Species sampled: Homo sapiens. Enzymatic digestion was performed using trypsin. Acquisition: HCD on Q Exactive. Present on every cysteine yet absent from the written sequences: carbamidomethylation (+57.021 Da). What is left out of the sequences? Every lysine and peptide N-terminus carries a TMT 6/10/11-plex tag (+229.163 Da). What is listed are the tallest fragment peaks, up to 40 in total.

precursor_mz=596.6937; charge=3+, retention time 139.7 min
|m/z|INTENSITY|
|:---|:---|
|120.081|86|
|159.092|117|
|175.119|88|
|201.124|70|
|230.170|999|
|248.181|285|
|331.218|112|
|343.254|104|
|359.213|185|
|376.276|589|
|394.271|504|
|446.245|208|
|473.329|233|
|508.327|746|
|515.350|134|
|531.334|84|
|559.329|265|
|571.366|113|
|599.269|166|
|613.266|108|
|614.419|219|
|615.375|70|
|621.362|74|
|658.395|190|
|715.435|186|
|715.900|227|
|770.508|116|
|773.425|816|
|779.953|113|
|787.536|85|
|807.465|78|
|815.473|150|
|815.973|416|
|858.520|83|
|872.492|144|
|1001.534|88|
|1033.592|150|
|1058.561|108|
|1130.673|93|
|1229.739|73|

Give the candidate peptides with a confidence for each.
{"ESIVDVEGVVRK": "firm, 99%"}

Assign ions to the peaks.
376.276: y1
787.536: y5
394.271: y5^2
508.327: y7^2
1130.673: y8
1229.739: y9
615.375: y9^2
715.435: y11^2
359.213: b1
446.245: b2
559.329: b3
658.395: b4
773.425: b5
872.492: b6
1001.534: b7
1058.561: b8
515.350: y2-NH3
614.419: y3-NH3
770.508: y5-NH3
331.218: a1
531.334: a3
201.124: SI internal
230.170: intact tag

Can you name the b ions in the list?
b1, b2, b3, b4, b5, b6, b7 and b8.